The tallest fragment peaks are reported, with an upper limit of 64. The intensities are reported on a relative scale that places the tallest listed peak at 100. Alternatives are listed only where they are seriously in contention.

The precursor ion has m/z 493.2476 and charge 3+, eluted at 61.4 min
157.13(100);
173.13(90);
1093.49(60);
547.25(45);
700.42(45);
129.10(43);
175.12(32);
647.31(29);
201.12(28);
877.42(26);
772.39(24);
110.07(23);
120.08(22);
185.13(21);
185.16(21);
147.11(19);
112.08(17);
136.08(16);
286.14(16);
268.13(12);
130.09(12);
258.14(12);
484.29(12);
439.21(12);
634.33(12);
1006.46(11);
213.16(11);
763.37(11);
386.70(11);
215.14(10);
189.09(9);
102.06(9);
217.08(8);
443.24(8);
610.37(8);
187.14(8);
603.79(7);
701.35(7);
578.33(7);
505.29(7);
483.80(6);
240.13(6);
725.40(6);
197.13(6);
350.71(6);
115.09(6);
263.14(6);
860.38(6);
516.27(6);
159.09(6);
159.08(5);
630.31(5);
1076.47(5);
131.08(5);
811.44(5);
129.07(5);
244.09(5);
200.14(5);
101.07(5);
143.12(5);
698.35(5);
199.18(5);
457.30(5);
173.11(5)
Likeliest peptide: AISISENEEW(+15.99)KR - likely
Observed mass: 1476.721 Da
Ions assigned: 175.12 = y1, 505.29 = y3, 634.33 = y4, 763.37 = y5, 877.42 = y6, 439.21 = y6++, 1006.46 = y7, 1093.49 = y8, 547.25 = y8++, 603.79 = y9++, 647.31 = y10++, 185.13 = b2, 860.38 = y6-NH3, 1076.47 = y8-NH3, 157.13 = a2, 102.06 = immonium E, 159.09 = immonium W

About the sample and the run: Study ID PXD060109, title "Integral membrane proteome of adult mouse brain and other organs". In terms of species, the sample is from Mus musculus. Membrane preparations extracted with 100 mM Na2CO3 pH 11, pellets solubilized in ComplexioLyte91, short SDS-PAGE, in-gel tryptic digestion; nanoLC C18 reversed-phase, LTQ Orbitrap XL (also Q Exactive HF-X), label-free quantification. The protease here was trypsin.